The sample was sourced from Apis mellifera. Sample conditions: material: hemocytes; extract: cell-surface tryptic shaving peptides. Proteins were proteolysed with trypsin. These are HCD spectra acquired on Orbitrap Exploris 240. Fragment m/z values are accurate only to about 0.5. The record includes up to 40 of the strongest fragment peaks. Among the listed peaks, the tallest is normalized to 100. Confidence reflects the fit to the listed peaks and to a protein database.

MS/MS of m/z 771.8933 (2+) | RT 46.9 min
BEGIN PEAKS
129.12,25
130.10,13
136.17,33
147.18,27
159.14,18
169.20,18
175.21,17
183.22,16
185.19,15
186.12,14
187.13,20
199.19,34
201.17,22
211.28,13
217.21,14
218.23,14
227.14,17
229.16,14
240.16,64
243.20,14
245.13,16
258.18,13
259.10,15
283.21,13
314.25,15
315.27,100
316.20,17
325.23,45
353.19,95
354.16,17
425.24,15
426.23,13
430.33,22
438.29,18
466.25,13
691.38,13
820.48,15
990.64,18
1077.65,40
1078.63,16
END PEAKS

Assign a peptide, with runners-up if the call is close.
[Gln->pyro-Glu]-QQLISGIENFDPAK, probability 0.99

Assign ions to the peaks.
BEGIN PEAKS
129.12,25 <y1-H2O>
130.10,13 <?>
136.17,33 <?>
147.18,27 <y1>
159.14,18 <?>
169.20,18 <?>
175.21,17 <?>
183.22,16 <?>
185.19,15 <?>
186.12,14 <?>
187.13,20 <?>
199.19,34 <?>
201.17,22 <y2-NH3>
211.28,13 <?>
217.21,14 <?>
218.23,14 <y2>
227.14,17 <?>
229.16,14 <?>
240.16,64 <b2>
243.20,14 <?>
245.13,16 <?>
258.18,13 <?>
259.10,15 <?>
283.21,13 <?>
314.25,15 <?>
315.27,100 <y3>
316.20,17 <?>
325.23,45 <a3>
353.19,95 <b3>
354.16,17 <b3 isotope>
425.24,15 <?>
426.23,13 <?>
430.33,22 <y4>
438.29,18 <a4>
466.25,13 <b4>
691.38,13 <y6>
820.48,15 <y7>
990.64,18 <y9>
1077.65,40 <y10>
1078.63,16 <y10 isotope>
END PEAKS

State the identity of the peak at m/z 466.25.
It is b4 at m/z 466.25: the first 4 residues (QQLI), charge 1+.

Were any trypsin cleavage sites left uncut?
None.